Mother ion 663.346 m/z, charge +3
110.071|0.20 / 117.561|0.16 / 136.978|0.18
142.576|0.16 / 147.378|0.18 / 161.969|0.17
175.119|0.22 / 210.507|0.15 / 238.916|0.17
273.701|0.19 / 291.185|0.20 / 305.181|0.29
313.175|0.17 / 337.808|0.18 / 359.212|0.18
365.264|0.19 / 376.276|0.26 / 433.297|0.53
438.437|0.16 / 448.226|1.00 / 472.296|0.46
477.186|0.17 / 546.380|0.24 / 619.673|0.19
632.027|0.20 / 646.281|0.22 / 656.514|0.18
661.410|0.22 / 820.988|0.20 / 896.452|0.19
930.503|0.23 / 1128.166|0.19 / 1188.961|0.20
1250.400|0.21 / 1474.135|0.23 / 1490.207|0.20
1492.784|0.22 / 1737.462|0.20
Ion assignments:
376.276: y1+ +K[TMT6plex]
433.297: y2+ +G
546.380: y3+ +L
661.410: y4+ +D
359.212: b1+ +[TMT6plex]-E
472.296: b2+ +I
305.181: b3++ +H
448.226: b6++ +GND
930.503: y7-CH4SO+
110.071: imm. H
Best candidate: [TMT6plex]-EIHGNDVEGM[Oxidation]DLGK[TMT6plex] [very strong]
Modified residues: a TMT 6/10/11-plex tag on the N-terminus, oxidation on M10 and a TMT 6/10/11-plex tag on K14
Elemental formula: C78[13C]8H140N20[15N]2O29S
Calculated mass: 1987.0086 Da
Explained intensity: 41%
Backbone bonds with an ion: 8 of 13
Measured neutral mass: 1987.016 Da

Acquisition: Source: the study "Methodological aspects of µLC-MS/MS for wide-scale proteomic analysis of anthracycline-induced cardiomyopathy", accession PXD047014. The sample was prepared from Oryctolagus cuniculus. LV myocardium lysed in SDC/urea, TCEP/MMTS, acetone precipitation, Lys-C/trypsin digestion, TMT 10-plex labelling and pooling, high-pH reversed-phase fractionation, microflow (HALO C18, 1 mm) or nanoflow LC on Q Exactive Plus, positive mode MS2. Sample conditions: strain: New Zealand White; material: left ventricular myocardium; tmt channels: daunorubicin-treated and saline control, 3 animals each. Proteolysis: trypsin. Method used for fragmentation: HCD.